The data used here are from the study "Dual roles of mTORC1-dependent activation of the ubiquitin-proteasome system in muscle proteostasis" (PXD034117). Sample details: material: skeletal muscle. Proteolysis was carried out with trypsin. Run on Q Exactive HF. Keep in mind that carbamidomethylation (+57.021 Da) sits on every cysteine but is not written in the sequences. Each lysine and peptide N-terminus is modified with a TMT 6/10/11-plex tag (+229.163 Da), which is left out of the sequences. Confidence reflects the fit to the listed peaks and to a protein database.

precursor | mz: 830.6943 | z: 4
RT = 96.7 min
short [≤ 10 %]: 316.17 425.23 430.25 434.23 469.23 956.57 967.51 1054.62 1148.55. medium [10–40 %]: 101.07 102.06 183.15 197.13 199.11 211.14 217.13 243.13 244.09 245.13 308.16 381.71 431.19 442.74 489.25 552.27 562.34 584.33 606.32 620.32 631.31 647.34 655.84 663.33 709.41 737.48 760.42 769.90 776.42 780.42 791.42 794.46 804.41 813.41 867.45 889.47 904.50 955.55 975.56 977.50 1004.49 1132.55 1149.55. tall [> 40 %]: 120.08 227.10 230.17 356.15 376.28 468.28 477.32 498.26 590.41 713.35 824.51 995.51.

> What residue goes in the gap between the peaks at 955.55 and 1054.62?
Subtraction gives 99.07, which matches the residue mass of valine (V) (99.07).

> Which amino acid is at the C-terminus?
It is lysine (K).

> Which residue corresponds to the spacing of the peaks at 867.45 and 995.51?
The spacing of 128.06 matches glutamine (Q), whose residue mass is 128.06.

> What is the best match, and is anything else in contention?
THPSQSQPFADLSPEELTAVMSFLTK
Chance of being right: 99%
Other possibilities: -

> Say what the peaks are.
477.32 y2; 120.08 imm. F; 376.28 y1; 995.51 b7; 713.35 b11^2; 356.15 internal-PEE; 468.28 b2; 590.41 y3; 230.17 tag ion; 227.10 internal-PE; 498.26 b7^2; 824.51 y5; 431.19 internal-PFAD; 489.25 b7-18^2; 737.48 y4; 804.41 b13-18^2; 813.41 b13^2; 955.55 y6; 620.32 b9^2; 769.90 b12^2; 780.42 b5; 199.11 internal-PE-28; 102.06 imm. E; 655.84 b10^2; 631.31 internal-PFADLS; 243.13 internal-EL; 217.13 internal-PF-28; 977.50 b7-18; 381.71 b5-18^2; 867.45 b6; 101.07 imm. Q; 245.13 internal-PF; 316.17 internal-PFA; 425.23 b6-18^2; 469.23 internal-PEEL; 434.23 b6^2; 967.51 a7; 1054.62 y7

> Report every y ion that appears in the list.
y1, y2, y3, y4, y5, y6 and y7.

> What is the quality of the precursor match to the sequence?
By calculation the m/z is 830.6876, which means an error of +8.1 ppm.

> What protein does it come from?
Amine oxidase [copper-containing] 3 (Aoc3, O70423), residues 52 to 77.